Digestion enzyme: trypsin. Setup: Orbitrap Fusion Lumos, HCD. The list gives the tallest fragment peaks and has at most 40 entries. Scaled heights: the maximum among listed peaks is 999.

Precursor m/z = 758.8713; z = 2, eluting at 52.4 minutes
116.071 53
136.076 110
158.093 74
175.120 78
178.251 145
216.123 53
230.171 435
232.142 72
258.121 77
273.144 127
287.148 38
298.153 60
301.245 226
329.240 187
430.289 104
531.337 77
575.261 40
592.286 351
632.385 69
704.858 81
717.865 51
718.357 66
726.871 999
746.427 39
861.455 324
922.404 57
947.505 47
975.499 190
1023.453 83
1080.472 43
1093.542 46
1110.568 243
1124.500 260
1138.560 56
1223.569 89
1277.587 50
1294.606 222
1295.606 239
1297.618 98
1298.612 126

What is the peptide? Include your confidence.
- [TMT6plex]-VTTTNDNYM[Oxidation]GR (99%)

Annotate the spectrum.
y(1) +R (175.120); y(2) +G (232.142); b(1) +[TMT6plex]-V (329.240); b(2) +T (430.289); b(3) +T (531.337); b(4) +T (632.385); b(5) +N (746.427); b(6) +D (861.455); b(7) +N (975.499); b(8) +Y (1138.560); y(1)-NH3 (158.093); y(5)-CH4SO (592.286); y(8)-CH4SO (922.404); y(9)-CH4SO (1023.453); y(10)-CH4SO (1124.500); a(1) (301.245); a(7) (947.505); a(8) (1110.568); parent-CH4SO++ (726.871); imm. Y (136.076); tag ion (230.171)